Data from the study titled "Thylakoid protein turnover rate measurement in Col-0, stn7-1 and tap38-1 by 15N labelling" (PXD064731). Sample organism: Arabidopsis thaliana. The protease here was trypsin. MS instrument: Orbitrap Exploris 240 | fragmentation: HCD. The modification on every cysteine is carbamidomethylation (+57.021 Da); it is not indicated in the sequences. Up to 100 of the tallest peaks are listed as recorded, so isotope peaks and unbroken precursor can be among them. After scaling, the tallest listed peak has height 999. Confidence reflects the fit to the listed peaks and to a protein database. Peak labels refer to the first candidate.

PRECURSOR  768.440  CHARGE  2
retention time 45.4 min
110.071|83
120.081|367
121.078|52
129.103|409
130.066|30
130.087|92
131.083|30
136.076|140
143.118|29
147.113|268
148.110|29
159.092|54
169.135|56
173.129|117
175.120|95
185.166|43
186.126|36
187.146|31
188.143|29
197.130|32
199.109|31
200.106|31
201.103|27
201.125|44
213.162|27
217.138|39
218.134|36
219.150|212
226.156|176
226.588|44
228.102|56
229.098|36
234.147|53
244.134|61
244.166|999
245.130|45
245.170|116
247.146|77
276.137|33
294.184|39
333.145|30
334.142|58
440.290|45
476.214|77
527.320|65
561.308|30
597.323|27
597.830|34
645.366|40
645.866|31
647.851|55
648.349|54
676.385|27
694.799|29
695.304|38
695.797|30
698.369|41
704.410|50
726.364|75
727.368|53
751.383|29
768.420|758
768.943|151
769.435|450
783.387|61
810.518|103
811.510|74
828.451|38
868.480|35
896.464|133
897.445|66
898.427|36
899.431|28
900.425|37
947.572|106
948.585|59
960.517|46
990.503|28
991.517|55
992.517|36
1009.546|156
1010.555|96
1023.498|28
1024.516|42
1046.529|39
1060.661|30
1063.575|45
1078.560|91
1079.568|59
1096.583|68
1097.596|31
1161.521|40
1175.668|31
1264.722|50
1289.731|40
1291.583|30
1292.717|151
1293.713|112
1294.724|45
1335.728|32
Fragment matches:
mz,ion
147.113,y1
244.166,y2
440.290,y4
527.320,y5
810.518,y8
947.572,y9
1060.661,y10
1175.668,y11
1289.731,y12
645.366,y12²⁺
247.146,b2
476.214,b4
726.364,b6
783.387,b7
896.464,b8
1009.546,b9
1096.583,b10
597.323,b11²⁺
1292.717,b12
129.103,y1-H2O
130.087,y1-NH3
226.156,y2-H2O
991.517,b9-H2O
1078.560,b10-H2O
219.150,a2
698.369,a6
169.135,int(PV-CO)
173.129,int(IS-CO)
197.130,int(PV)
201.125,int(IS)
294.184,int(PVP)
110.071,imm H
120.081,imm F
245.170,y2 M+1
597.830,b11²⁺ M+1
645.866,y12²⁺ M+1
727.368,b6 M+1
992.517,b9-H2O M+1
1010.555,b9 M+1
1079.568,b10-H2O M+1
1293.713,b12 M+1
1294.724,b12 M+2
Sequences that fit:
  FVNDLHGLISPVPK, probability 0.99
Mods: none; Elemental formula: C72H114N18O19; Monoisotopic mass: 1534.8508 Da; Intensity explained: 57%; Measured neutral mass: 1534.865 Da; Residues whose order the peaks leave open: F1-V2